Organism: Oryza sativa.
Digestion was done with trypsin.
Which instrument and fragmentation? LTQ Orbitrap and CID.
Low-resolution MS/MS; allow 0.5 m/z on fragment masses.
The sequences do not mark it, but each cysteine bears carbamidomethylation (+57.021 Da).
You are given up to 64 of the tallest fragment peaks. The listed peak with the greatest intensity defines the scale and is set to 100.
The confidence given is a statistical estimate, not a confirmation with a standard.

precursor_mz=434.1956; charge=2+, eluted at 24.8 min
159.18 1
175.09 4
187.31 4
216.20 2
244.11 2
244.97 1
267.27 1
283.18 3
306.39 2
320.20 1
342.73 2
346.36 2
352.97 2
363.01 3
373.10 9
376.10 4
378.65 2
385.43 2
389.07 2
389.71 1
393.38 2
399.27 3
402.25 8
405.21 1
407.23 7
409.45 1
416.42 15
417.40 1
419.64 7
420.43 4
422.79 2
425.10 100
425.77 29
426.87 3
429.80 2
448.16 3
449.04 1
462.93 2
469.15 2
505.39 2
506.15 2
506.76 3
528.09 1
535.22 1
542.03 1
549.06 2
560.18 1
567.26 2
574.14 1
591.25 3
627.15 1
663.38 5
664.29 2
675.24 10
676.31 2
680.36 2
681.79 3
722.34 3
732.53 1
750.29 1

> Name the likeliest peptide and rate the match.
GEGGFGSTGV (confident, 99%)

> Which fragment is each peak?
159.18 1 unassigned
175.09 4 y2
187.31 4 unassigned
216.20 2 a3
244.11 2 unassigned
244.97 1 unassigned
267.27 1 unassigned
283.18 3 b4-H2O
306.39 2 unassigned
320.20 1 unassigned
342.73 2 unassigned
346.36 2 unassigned
352.97 2 unassigned
363.01 3 y4
373.10 9 unassigned
376.10 4 unassigned
378.65 2 unassigned
385.43 2 unassigned
389.07 2 unassigned
389.71 1 unassigned
393.38 2 unassigned
399.27 3 unassigned
402.25 8 y5-H2O
405.21 1 unassigned
407.23 7 unassigned
409.45 1 unassigned
416.42 15 unassigned
417.40 1 unassigned
419.64 7 unassigned
420.43 4 unassigned
422.79 2 unassigned
425.10 100 precursor-H2O++
425.77 29 unassigned
426.87 3 unassigned
429.80 2 unassigned
448.16 3 b5
449.04 1 unassigned
462.93 2 unassigned
469.15 2 unassigned
505.39 2 unassigned
506.15 2 unassigned
506.76 3 unassigned
528.09 1 unassigned
535.22 1 unassigned
542.03 1 unassigned
549.06 2 unassigned
560.18 1 unassigned
567.26 2 y6
574.14 1 unassigned
591.25 3 unassigned
627.15 1 unassigned
663.38 5 y8-H2O
664.29 2 y8-H2O isotope
675.24 10 b8-H2O
676.31 2 b8-H2O isotope
680.36 2 unassigned
681.79 3 unassigned
722.34 3 a9
732.53 1 unassigned
750.29 1 unassigned

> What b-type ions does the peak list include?
b5.

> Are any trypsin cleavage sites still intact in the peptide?
No site was missed.

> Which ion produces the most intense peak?
The ion observed at m/z 425.10 is precursor-H2O++. It represents the whole peptide after loss of water.